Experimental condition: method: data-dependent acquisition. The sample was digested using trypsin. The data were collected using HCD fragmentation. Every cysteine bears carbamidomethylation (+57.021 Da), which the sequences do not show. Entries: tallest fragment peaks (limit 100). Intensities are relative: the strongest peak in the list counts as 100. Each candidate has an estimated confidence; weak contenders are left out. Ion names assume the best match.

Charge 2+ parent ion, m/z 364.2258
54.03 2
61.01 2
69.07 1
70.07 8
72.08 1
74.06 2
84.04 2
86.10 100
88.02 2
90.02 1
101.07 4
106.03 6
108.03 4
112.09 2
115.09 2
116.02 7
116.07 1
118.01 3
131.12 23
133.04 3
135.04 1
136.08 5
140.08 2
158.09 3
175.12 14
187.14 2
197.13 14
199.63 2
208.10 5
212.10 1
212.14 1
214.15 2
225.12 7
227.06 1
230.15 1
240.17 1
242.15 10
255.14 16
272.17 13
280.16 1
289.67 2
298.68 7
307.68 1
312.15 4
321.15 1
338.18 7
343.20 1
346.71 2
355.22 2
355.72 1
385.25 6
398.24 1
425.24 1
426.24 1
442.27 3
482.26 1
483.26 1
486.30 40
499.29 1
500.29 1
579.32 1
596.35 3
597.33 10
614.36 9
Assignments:
m/z 175.12: y1 +R
m/z 272.17: y2 +P
m/z 385.25: y3 +L
m/z 486.30: y4 +T
m/z 614.36: y6 +AG
m/z 307.68: y6++
m/z 242.15: b3 +LAG
m/z 343.20: b4 +T
m/z 158.09: y1-NH3
m/z 255.14: y2-NH3
m/z 596.35: y6-H2O
m/z 597.33: y6-NH3
m/z 298.68: y6-H2O++
m/z 214.15: a3
m/z 355.22: precursor-H2O++
m/z 70.07: imm P
m/z 74.06: imm T
m/z 86.10: imm L/I
m/z 112.09: imm R-NH3
Putative peptide: LAGTLPR
How sure: strong, 95%
Modifications: none
Monoisotopic mass: 726.4388 Da
Precursor error: -2.4 ppm
Matched intensity: 64%
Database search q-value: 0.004
Measured neutral mass: 726.437 Da